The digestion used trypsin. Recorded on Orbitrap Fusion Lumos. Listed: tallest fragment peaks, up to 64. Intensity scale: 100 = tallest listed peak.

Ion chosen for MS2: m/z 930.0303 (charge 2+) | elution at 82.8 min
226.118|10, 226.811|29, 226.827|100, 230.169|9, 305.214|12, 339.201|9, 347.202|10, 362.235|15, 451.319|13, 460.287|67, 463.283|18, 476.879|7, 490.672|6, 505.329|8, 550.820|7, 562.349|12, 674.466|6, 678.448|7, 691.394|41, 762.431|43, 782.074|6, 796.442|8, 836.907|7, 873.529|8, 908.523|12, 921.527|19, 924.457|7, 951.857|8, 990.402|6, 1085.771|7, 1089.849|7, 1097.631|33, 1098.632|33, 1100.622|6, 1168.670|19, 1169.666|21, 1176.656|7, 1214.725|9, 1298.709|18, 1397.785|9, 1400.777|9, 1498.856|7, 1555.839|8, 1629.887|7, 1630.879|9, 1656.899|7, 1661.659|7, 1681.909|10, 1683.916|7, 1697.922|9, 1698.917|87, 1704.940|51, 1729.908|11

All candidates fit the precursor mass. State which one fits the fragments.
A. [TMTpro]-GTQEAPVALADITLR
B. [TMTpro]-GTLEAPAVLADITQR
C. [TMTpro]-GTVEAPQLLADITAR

C
In terms of matched b and y ions, the counts are 2 for A, 2 for B and 10 for C.

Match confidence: near certain
Assigned peaks:
y3	347.202
y4	460.287
y10	1097.631
y11	1168.670
b1	362.235
b2	463.283
b3	562.349
b4	691.394
b5	762.431
b8	1100.622
int. PQL	339.201
whole tag	305.214
y10 iso1	1098.632
y11 iso1	1169.666